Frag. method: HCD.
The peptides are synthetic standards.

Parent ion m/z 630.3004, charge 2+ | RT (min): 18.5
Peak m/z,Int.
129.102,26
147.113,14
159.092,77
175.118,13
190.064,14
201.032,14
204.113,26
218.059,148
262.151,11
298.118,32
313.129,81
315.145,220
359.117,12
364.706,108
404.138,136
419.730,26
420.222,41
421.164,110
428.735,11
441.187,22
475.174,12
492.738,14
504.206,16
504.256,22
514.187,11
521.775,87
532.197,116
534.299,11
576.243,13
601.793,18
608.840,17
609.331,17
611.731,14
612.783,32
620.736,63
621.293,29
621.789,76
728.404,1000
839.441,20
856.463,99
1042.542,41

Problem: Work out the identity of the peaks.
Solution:
ion	m/z
y1 +R	175.118
y2 +S	262.151
y5 +GSK	534.299
y7 +PP	728.404
y7(2+)	364.706
y8 +Q	856.463
y8(2+)	428.735
y9 +W	1042.542
y9(2+)	521.775
y10(2+) +C(cam)	601.793
b2 +GC(cam)	218.059
b3 +W	404.138
b4 +Q	532.197
y8-NH3	839.441
y8-H2O(2+)	419.730
y8-NH3(2+)	420.222
b4-H2O	514.187
a2	190.064
a4	504.206
precursor-H2O(2+)	621.293
precursor-NH3(2+)	621.789
internal WQ	315.145
internal C(cam)WQ	475.174
imm W	159.092

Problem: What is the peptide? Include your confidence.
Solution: GC(cam)WQPPGSKSR
Estimated confidence: near certain, 99%
Lower-ranked matches: n/a

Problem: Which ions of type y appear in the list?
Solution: y1, y2, y5, y7, y8, y9 and y10.

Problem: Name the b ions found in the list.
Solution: b2, b3 and b4.

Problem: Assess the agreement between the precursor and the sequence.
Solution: Theoretical m/z 630.3011; mass error -1.1 ppm.